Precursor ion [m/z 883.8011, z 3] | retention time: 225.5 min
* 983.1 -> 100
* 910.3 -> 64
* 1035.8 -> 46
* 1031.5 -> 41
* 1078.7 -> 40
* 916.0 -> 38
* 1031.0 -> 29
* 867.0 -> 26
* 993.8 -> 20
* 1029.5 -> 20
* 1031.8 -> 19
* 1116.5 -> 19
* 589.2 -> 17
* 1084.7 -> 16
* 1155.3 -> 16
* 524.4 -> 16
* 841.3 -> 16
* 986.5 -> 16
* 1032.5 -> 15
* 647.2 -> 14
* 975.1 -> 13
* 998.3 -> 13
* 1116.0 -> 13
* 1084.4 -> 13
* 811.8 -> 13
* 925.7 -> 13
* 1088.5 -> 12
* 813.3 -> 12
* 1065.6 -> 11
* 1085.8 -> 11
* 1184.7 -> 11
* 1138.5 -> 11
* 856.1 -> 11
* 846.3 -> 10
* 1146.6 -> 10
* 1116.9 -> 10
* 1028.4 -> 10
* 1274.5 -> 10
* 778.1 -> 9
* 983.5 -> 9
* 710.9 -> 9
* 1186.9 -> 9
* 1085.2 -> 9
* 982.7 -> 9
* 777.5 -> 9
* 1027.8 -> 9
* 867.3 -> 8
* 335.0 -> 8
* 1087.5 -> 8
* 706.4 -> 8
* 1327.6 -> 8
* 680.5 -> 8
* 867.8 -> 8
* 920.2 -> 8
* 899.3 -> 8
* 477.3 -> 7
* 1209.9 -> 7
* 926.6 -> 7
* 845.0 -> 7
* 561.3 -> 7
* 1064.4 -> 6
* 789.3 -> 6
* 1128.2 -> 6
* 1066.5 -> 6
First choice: AALYGIPLPWIAVEAGWFVAEYGR (fairly confident, 90%)
Protein match: Cytochrome bd-I ubiquinol oxidase subunit 1 (cydA, P0ABJ9)
Protein's organism: Escherichia coli
Ions assigned:
524.4	y(4)
561.3	a(6)
589.2	b(6)
811.8	b(16)++
841.3	y(7)
982.7	y(17)++
1028.4	b(19)++
1031.5	y(18)++
1064.4	b(10)-H2O
1078.7	y(19)-H2O++
1084.7	y(9)
1087.5	y(19)++
1116.5	y(20)++
1128.2	b(21)++
1138.5	y(10)-NH3
1155.3	y(10)
1209.9	b(22)++

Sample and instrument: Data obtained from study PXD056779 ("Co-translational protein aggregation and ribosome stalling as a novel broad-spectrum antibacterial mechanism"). Organism of origin: Escherichia coli. Sample conditions: material: cells. Proteolytic enzyme: trypsin. Acquisition was done on LTQ Orbitrap Elite. Fragment m/z values are accurate only to about 0.5.